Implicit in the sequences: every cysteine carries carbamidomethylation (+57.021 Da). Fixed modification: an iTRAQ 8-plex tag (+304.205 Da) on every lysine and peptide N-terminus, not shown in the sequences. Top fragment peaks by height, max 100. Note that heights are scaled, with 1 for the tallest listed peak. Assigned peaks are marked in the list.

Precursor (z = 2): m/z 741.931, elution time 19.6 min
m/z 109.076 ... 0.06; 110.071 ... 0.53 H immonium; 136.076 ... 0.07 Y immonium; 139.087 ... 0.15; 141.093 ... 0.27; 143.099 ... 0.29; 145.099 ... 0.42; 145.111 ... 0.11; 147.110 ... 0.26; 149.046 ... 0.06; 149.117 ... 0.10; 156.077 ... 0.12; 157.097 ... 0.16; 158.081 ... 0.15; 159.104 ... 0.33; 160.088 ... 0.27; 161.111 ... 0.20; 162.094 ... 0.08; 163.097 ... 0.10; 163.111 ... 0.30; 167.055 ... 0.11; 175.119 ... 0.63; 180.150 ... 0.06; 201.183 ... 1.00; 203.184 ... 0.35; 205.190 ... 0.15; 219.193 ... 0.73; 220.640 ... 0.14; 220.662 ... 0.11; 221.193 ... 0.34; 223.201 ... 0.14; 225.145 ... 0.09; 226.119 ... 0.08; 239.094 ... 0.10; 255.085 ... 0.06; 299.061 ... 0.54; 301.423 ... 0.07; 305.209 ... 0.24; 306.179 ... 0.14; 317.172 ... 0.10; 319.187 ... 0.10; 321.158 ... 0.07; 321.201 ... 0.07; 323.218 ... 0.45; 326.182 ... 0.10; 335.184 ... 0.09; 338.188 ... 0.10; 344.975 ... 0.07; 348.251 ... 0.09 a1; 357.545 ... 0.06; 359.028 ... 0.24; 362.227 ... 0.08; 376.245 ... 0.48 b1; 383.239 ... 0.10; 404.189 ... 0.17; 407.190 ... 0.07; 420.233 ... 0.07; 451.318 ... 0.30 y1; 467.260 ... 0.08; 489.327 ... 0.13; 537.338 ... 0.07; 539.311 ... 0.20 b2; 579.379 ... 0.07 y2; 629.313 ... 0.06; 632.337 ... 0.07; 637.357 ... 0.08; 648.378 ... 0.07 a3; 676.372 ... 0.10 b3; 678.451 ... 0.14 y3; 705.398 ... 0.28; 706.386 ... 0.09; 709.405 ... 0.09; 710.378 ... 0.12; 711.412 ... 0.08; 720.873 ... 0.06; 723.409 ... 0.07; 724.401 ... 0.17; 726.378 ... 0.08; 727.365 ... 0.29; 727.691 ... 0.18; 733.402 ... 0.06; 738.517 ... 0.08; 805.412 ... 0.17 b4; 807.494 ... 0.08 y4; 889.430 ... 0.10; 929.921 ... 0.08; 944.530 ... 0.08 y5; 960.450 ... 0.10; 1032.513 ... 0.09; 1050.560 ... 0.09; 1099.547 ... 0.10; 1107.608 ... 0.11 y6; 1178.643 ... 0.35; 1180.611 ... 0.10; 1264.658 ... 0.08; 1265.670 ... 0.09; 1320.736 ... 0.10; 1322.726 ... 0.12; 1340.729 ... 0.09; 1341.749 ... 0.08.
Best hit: AYHEVQK
Estimated confidence: 90%
Elemental formula: C53[13C]14H107N17[15N]2O18; Calculated monoisotopic mass: 1481.8452 Da; Intensity explained: 15%; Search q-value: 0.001; Measured neutral mass: 1481.847 Da

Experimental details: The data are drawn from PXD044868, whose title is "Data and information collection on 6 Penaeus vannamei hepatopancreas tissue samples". Sampled organism(s): Penaeus vannamei. Sample details: material: hepatopancreas; treatment: white spot syndrome virus infection; time: 12 h post infection. Cleavage enzyme: trypsin. Tandem mass spectra were obtained on Q Exactive HF.